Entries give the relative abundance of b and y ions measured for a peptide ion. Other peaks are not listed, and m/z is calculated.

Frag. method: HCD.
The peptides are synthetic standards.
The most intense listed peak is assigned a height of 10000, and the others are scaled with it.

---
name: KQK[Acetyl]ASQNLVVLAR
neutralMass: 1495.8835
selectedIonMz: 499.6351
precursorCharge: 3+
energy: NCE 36
m_z: [175.119,214.137,246.156,249.655,257.161,293.171,359.240,414.222,427.266,458.309,470.764,498.303,557.377,585.336,670.461,713.394,784.504,827.437,940.521]
i: [2400,100,800,100,200,300,2700,600,1400,10000,800,2200,9102,900,1400,1500,1300,3301,700]
ann: ["y(1)","b(3)++","y(2)","b(4)++","b(2)","b(5)++","y(3)","b(7)++","b(3)","y(4)","b(8)++","b(4)","y(5)","b(5)","y(6)","b(6)","y(7)","b(7)","b(8)"]

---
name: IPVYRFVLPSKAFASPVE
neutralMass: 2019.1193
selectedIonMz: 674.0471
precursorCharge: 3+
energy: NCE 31
m_z: [148.060,211.144,247.129,310.213,344.182,388.726,431.214,438.261,473.276,494.803,502.251,516.772,543.329,573.314,586.845,629.377,649.319,650.892,686.411,720.356,759.945,774.433,776.445,795.464,838.980,855.964,875.514,887.506,905.499,935.483,937.040,954.025,988.598,1032.536,1145.620,1172.683]
i: [10000,2000,1000,500,6099,500,1200,5000,100,1400,200,700,200,200,100,500,100,200,600,100,400,600,400,400,2200,300,6001,300,900,100,600,1899,4900,1500,100,300]
ann: ["y(1)","b(2)","y(2)","b(3)","y(3)","b(6)++","y(4)","b(7)++","b(4)","b(8)++","y(5)","y(10)++","b(9)++","y(11)++","b(10)++","b(5)","y(6)","b(11)++","b(12)++","y(7)","b(13)++","y(14)++","b(6)","b(14)++","b(15)++","y(15)++","b(7)","b(16)++","y(16)++","y(9)","b(17)++","y(17)++","b(8)","y(10)","y(11)","b(10)"]

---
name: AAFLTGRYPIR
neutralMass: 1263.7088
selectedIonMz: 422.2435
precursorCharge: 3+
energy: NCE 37
m_z: [143.081,175.119,288.203,290.150,352.714,381.224,385.256,431.748,488.290,548.319,561.825,597.343,761.442,862.489]
i: [3899,10000,400,500,300,1400,3201,8101,8999,3701,9902,3301,200,500]
ann: ["b(2)","y(1)","y(2)","b(3)","y(5)++","y(6)++","y(3)","y(7)++","y(8)++","y(4)","y(9)++","y(10)++","y(6)","y(7)"]

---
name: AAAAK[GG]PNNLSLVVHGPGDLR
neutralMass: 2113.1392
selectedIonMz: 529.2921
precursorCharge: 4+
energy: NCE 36
m_z: [143.081,175.119,214.119,279.156,285.156,288.203,376.196,403.230,425.730,460.251,475.264,527.294,529.958,531.806,557.304,575.322,614.326,631.864,688.886,745.907,751.385,794.434,850.453,852.432,949.521,1062.605,1149.637,1262.722]
i: [4800,1100,1801,200,500,10000,2700,300,600,200,400,900,300,400,1899,1600,7598,200,200,500,6699,2000,3701,500,1700,1100,1801,400]
ann: ["b(2)","y(1)","b(3)","y(5)++","b(4)","y(2)","y(7)++","y(3)","y(8)++","y(4)","y(9)++","b(5)","y(15)+++","y(10)++","y(5)","y(11)++","y(6)","y(12)++","y(13)++","y(14)++","y(7)","y(15)++","y(8)","b(8)","y(9)","y(10)","y(11)","y(12)"]

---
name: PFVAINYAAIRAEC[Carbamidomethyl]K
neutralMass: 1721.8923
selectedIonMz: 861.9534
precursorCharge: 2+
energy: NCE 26
m_z: [245.128,307.143,344.197,415.234,436.186,507.223,528.318,642.361,663.324,690.359,739.893,776.408,788.901,805.424,813.427,847.445,918.483,1081.546,1195.589,1308.673,1379.710,1416.763]
i: [7402,5400,7700,9102,600,800,3799,800,3301,1100,2800,800,800,2700,2000,2700,4800,3501,10000,3899,2800,800]
ann: ["b(2)","y(2)","b(3)","b(4)","y(3)","y(4)","b(5)","b(6)","y(5)","y(12)++","y(13)++","y(6)","b(14)++","b(7)","y(14)++","y(7)","y(8)","y(9)","y(10)","y(11)","y(12)","b(13)"]

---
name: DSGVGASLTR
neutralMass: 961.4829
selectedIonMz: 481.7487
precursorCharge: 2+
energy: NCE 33
m_z: [175.119,203.066,260.088,276.167,359.156,389.251,476.283,547.320,604.341,703.410,760.431]
i: [700,800,1700,200,300,300,1200,1100,10000,800,1500]
ann: ["y(1)","b(2)","b(3)","y(2)","b(4)","y(3)","y(4)","y(5)","y(6)","y(7)","y(8)"]

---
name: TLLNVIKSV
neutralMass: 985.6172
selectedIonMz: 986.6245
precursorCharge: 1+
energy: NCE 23
m_z: [333.213,442.266,446.297,541.334,654.419,772.493,782.513,869.545]
i: [3201,1500,2400,9800,10000,1500,3899,8398]
ann: ["y(3)","b(4)","y(4)","b(5)","b(6)","y(7)","b(7)","b(8)"]

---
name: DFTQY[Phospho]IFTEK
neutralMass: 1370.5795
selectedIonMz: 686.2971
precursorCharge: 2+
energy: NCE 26
m_z: [147.113,263.103,276.155,364.150,377.203,492.209,504.726,524.271,555.249,628.784,637.356,735.239,848.323,880.385,995.391,1008.444,1109.491]
i: [700,3701,700,1400,1600,200,1100,1899,10000,500,2400,1000,400,6001,200,3201,4700]
ann: ["y(1)","b(2)","y(2)","b(3)","y(3)","b(4)","y(7)++","y(4)","y(8)++","y(9)++","y(5)","b(5)","b(6)","y(6)","b(7)","y(7)","y(8)"]

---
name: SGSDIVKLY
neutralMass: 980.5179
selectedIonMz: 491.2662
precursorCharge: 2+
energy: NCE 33
m_z: [145.061,182.081,232.093,295.165,318.210,347.120,423.260,460.204,522.329,559.272,635.413,687.367,750.440,800.451,837.472,894.493]
i: [10000,8799,2900,3601,800,6401,9702,3000,8301,1801,3000,500,2300,2000,1000,800]
ann: ["b(2)","y(1)","b(3)","y(2)","y(5)++","b(4)","y(3)","b(5)","y(4)","b(6)","y(5)","b(7)","y(6)","b(8)","y(7)","y(8)"]

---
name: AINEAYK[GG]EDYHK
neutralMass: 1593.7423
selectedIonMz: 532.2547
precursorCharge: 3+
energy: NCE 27
m_z: [147.113,185.128,284.172,299.171,428.214,447.235,467.225,548.757,562.262,584.275,648.796,691.305,705.818,762.360,933.442,1096.506,1167.543]
i: [400,1600,300,300,100,500,400,700,400,2100,1700,900,10000,600,1000,1100,900]
ann: ["y(1)","b(2)","y(2)","b(3)","b(4)","y(3)","y(6)++","y(7)++","y(4)","y(8)++","y(9)++","y(5)","y(10)++","y(11)++","y(6)","y(7)","y(8)"]

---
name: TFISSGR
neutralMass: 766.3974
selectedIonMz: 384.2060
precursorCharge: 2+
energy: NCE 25
m_z: [175.119,249.123,260.148,319.172,333.682,362.207,406.204,519.289,666.357]
i: [200,2900,200,500,100,100,4700,10000,500]
ann: ["y(1)","b(2)","y(5)++","y(3)","y(6)++","b(3)","y(4)","y(5)","y(6)"]